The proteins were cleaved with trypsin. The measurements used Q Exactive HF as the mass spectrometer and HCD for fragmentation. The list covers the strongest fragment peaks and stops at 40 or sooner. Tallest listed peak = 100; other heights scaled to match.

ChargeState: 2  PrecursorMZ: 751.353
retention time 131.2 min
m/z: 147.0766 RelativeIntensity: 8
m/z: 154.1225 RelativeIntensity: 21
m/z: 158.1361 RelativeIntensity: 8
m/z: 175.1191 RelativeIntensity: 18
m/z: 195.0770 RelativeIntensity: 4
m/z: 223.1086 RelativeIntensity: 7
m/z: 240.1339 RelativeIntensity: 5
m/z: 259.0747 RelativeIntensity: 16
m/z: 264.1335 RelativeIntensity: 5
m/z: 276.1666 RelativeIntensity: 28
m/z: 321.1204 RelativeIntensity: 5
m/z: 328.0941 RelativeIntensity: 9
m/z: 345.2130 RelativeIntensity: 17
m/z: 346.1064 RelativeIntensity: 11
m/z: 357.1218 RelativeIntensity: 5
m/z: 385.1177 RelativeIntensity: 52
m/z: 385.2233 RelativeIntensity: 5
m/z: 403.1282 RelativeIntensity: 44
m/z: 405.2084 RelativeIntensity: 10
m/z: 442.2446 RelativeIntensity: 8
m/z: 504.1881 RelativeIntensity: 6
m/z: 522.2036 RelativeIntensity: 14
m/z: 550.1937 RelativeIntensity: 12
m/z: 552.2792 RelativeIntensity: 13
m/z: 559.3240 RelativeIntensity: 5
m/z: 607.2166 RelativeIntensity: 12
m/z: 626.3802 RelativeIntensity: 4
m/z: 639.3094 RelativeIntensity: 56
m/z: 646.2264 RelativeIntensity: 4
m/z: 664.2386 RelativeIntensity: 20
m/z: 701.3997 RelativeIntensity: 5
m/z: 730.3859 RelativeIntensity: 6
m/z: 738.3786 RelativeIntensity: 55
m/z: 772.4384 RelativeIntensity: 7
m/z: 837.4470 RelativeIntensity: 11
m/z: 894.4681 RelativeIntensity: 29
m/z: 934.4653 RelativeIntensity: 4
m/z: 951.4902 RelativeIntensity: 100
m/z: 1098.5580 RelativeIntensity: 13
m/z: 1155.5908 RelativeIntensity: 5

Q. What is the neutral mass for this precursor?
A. First m/z − 1.00728, then × 2: 1500.691 Da.

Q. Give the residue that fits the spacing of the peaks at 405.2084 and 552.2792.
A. That is a gap of 147.0708, so it matches phenylalanine (F) (residue mass 147.0684).

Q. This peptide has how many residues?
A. Length: 14 residues.

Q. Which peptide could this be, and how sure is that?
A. {"QMSGFGGVVSFETR": "firm, 99%"}

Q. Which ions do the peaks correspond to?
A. 175.1191 = y1, 276.1666 = y2, 405.2084 = y3, 552.2792 = y4, 639.3094 = y5, 738.3786 = y6, 837.4470 = y7, 894.4681 = y8, 934.4653 = y9-17, 951.4902 = y9, 1098.5580 = y10

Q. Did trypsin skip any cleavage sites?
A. No.

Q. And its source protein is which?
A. plant cystathionine gamma-synthase (CHLRE_03g144627v5, A8J355), residues 374 to 387.

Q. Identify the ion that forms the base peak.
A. The ion y9 gives the peak at m/z 951.4902; it corresponds to the last 9 residues (GGVVSFETR), charge 1+.